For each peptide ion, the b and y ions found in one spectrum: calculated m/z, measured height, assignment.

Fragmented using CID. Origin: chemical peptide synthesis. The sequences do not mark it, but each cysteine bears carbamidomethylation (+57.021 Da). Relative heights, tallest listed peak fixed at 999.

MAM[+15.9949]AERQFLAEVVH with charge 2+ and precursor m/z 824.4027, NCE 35
255.145[160] (y2)
354.214[120] (y3)
483.256[120] (y4)
547.760[240] (b9(2+))
554.293[120] (y5)
583.278[320] (b10(2+))
647.800[999] (b11(2+))
667.377[80] (y6)
697.334[440] (b12(2+))
746.868[80] (b13(2+))
834.360[40] (b7)
981.428[120] (b8)
1094.512[240] (b9)
1098.605[80] (y9)
1165.549[200] (b10)
1294.592[280] (b11)
1393.660[480] (b12)
1492.729[959] (b13)

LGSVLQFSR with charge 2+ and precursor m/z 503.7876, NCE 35
171.113[59] (b2)
175.119[39] (y1)
258.145[98] (b3)
262.151[196] (y2)
325.685[59] (y5(2+))
357.213[157] (b4)
409.219[705] (y3)
418.735[176] (y7(2+))
447.246[20] (y8(2+))
470.297[215] (b5)
537.278[725] (y4)
598.356[157] (b6)
650.362[999] (y5)
745.424[98] (b7)
749.430[157] (y6)
832.456[39] (b8)
836.462[235] (y7)
893.484[157] (y8)

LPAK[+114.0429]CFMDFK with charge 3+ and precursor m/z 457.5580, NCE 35
147.113[30] (y1)
211.144[80] (b2)
262.663[50] (b4(2+))
270.628[40] (y4(2+))
282.181[60] (b3)
294.181[759] (y2)
342.679[390] (b5(2+))
344.162[160] (y5(2+))
409.208[200] (y3)
416.213[240] (b6(2+))
424.177[80] (y6(2+))
481.733[130] (b7(2+))
524.319[50] (b4)
539.246[999] (b8(2+))
540.249[440] (y4)
545.246[40] (y7(2+))
580.765[440] (y8(2+))
612.781[60] (b9(2+))
629.291[959] (y9(2+))
684.350[50] (b5)
687.317[280] (y5)
831.418[30] (b6)
847.348[40] (y6)

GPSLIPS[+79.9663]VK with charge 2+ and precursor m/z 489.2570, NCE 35
147.113[20] (y1)
155.081[40] (b2)
242.114[110] (b3)
246.181[30] (y2)
355.198[120] (b4)
368.704[10] (y6(2+))
412.220[400] (y7(2+))
413.180[120] (y3)
460.746[999] (y8(2+))
468.282[649] (b5)
510.232[669] (y4)
565.334[30] (b6)
623.316[310] (y5)
732.333[10] (b7)
736.400[210] (y6)
823.432[100] (y7)
831.401[30] (b8)

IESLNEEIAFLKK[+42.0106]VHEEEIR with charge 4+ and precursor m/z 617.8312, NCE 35
243.134[50] (b2)
288.203[20] (y2)
551.982[20] (y13(3+))
552.978[20] (b14(3+))
676.025[80] (y16(3+))
713.720[60] (y17(3+))
735.409[10] (y11(2+))
742.730[999] (y18(3+))
770.928[10] (y12(2+))
785.745[150] (y19(3+))
1013.534[10] (y16(2+))

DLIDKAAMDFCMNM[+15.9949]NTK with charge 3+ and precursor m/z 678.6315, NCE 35
229.118[120] (b2)
248.160[30] (y2)
312.145[20] (y5(2+))
342.202[60] (b3)
362.203[80] (y3)
377.665[80] (y6(2+))
429.723[30] (b8(2+))
457.229[190] (b4)
487.237[40] (b9(2+))
509.239[120] (y4)
531.214[280] (y8(2+))
560.771[120] (b10(2+))
585.324[60] (b5)
588.728[100] (y9(2+))
623.282[460] (y5)
640.786[440] (b11(2+))
654.248[90] (y10(2+))
656.361[130] (b6)
689.767[30] (y11(2+))
706.306[110] (b12(2+))
725.285[60] (y12(2+))
727.398[200] (b7)
754.322[649] (y6)
763.328[70] (b13(2+))
789.333[50] (y13(2+))
836.846[190] (b14(2+))
846.846[410] (y14(2+))
858.439[170] (b8)
893.867[90] (b15(2+))
903.388[999] (y15(2+))
914.353[290] (y7)
944.391[450] (b16(2+))
959.930[10] (y16(2+))
973.466[300] (b9)
1061.421[50] (y8)
1120.534[150] (b10)
1176.448[30] (y9)
1280.565[70] (b11)

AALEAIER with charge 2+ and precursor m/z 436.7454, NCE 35
143.081[80] (b2)
175.119[50] (y1)
244.645[10] (y4(2+))
256.166[160] (b3)
304.162[140] (y2)
365.708[999] (y6(2+))
385.208[200] (b4)
401.227[50] (y7(2+))
417.246[260] (y3)
456.245[150] (b5)
488.283[549] (y4)
569.329[90] (b6)
617.325[539] (y5)
698.372[60] (b7)
730.409[430] (y6)
801.446[20] (y7)

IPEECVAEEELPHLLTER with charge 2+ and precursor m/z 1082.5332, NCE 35
405.209[40] (y3)
469.229[10] (b4)
518.293[100] (y4)
629.260[20] (b5)
631.377[60] (y5)
718.873[10] (y12(2+))
728.328[70] (b6)
768.436[50] (y6)
799.365[40] (b7)
848.422[50] (y14(2+))
865.489[999] (y7)
912.943[100] (y15(2+))
928.408[80] (b8)
977.465[70] (y16(2+))
978.573[230] (y8)
995.477[10] (b17(2+))
1025.991[260] (y17(2+))
1057.451[60] (b9)
1107.616[170] (y9)
1186.493[200] (b10)
1236.658[220] (y10)
1299.577[210] (b11)
1365.701[180] (y11)
1436.738[310] (y12)
1533.689[60] (b13)
1535.806[70] (y13)
1646.773[120] (b14)
1695.837[40] (y14)
1759.857[90] (b15)
1824.880[10] (y15)
1860.905[10] (b16)
1953.922[20] (y16)
1989.947[30] (b17)

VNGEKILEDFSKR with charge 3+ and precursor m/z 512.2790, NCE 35
175.119[40] (y1)
269.161[180] (y4(2+))
303.214[40] (y2)
326.674[240] (y5(2+))
377.727[20] (b7(2+))
390.246[210] (y3)
391.196[130] (y6(2+))
400.183[20] (b4)
442.248[20] (b8(2+))
447.738[270] (y7(2+))
499.761[30] (b9(2+))
504.280[160] (y8(2+))
528.278[60] (b5)
537.314[160] (y4)
568.327[20] (y9(2+))
573.295[170] (b10(2+))
616.812[30] (b11(2+))
632.848[20] (y10(2+))
641.362[210] (b6)
652.341[280] (y5)
661.359[70] (y11(2+))
680.859[110] (b12(2+))
718.381[999] (y12(2+))
754.446[110] (b7)
781.384[240] (y6)
883.488[50] (b8)
894.468[70] (y7)
998.515[40] (b9)
1007.552[20] (y8)

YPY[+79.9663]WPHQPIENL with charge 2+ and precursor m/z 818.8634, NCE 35
246.145[10] (y2)
261.123[30] (b2)
375.187[50] (y3)
488.271[10] (y4)
504.153[150] (b3)
526.705[100] (b7(2+))
567.291[50] (y9(2+))
575.231[30] (b8(2+))
585.324[539] (y5)
631.773[230] (b9(2+))
688.805[30] (y10(2+))
690.232[280] (b4)
696.295[500] (b10(2+))
713.383[150] (y6)
737.332[400] (y11(2+))
753.316[979] (b11(2+))
787.285[90] (b5)
850.442[60] (y7)
924.344[300] (b6)
947.495[340] (y8)
1052.403[999] (b7)
1133.574[170] (y9)
1149.455[20] (b8)
1262.539[280] (b9)
1376.604[140] (y10)
1391.582[130] (b10)

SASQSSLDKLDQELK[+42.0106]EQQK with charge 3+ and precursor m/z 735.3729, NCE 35
246.108[40] (b3)
275.171[50] (y2)
351.693[40] (y5(2+))
374.167[50] (b4)
403.230[120] (y3)
408.235[120] (y6(2+))
452.722[10] (b9(2+))
461.199[80] (b5)
472.756[20] (y7(2+))
509.264[30] (b10(2+))
532.273[579] (y4)
536.785[120] (y8(2+))
548.231[50] (b6)
566.778[90] (b11(2+))
594.299[90] (y9(2+))
630.807[140] (b12(2+))
650.841[60] (y10(2+))
661.315[90] (b7)
695.328[460] (b13(2+))
702.378[979] (y5)
714.888[140] (y11(2+))
751.870[300] (b14(2+))
772.402[220] (y12(2+))
776.342[50] (b8)
815.462[360] (y6)
828.944[220] (y13(2+))
836.923[629] (b15(2+))
872.460[599] (y14(2+))
901.444[420] (b16(2+))
904.437[70] (b9)
915.976[999] (y15(2+))
944.505[210] (y7)
965.474[260] (b17(2+))
980.005[130] (y16(2+))
1017.521[140] (b10)
1023.521[699] (y17(2+))
1029.503[859] (b18(2+))
1059.040[20] (y18(2+))
1072.563[90] (y8)
1132.548[130] (b11)
1187.590[50] (y9)
1260.607[60] (b12)
1389.649[40] (b13)
1428.769[10] (y11)
1502.733[30] (b14)
1672.839[10] (b15)

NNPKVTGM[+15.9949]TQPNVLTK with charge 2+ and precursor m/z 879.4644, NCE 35
326.146[30] (b3)
361.245[50] (y3)
454.241[70] (b4)
460.313[20] (y4)
524.279[20] (y9(2+))
544.264[30] (b10(2+))
552.790[10] (y10(2+))
553.309[130] (b5)
574.356[20] (y5)
592.790[20] (b11(2+))
603.313[40] (y11(2+))
649.812[20] (b12(2+))
652.848[20] (y12(2+))
654.357[90] (b6)
671.409[330] (y6)
699.346[100] (b13(2+))
711.378[30] (b7)
716.895[50] (y13(2+))
755.888[160] (b14(2+))
765.421[999] (y14(2+))
799.467[80] (y7)
806.412[130] (b15(2+))
822.443[90] (y15(2+))
858.414[80] (b8)
900.515[50] (y8)
959.461[30] (b9)
1047.550[40] (y9)
1087.520[180] (b10)
1104.572[170] (y10)
1184.573[10] (b11)
1205.620[320] (y11)
1298.616[10] (b12)
1304.688[160] (y12)
1397.684[80] (b13)
1510.768[50] (b14)
1529.836[30] (y14)

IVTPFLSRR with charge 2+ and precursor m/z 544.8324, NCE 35
175.119[256] (y1)
213.160[192] (b2)
266.172[26] (y4(2+))
314.207[128] (b3)
331.220[51] (y2)
339.706[26] (y5(2+))
388.232[999] (y6(2+))
418.252[141] (y3)
438.756[922] (y7(2+))
457.777[38] (b8(2+))
488.290[166] (y8(2+))
531.336[141] (y4)
558.329[26] (b5)
671.413[26] (b6)
678.405[90] (y5)
758.445[474] (b7)
775.457[359] (y6)
876.505[179] (y7)
914.546[538] (b8)
975.573[13] (y8)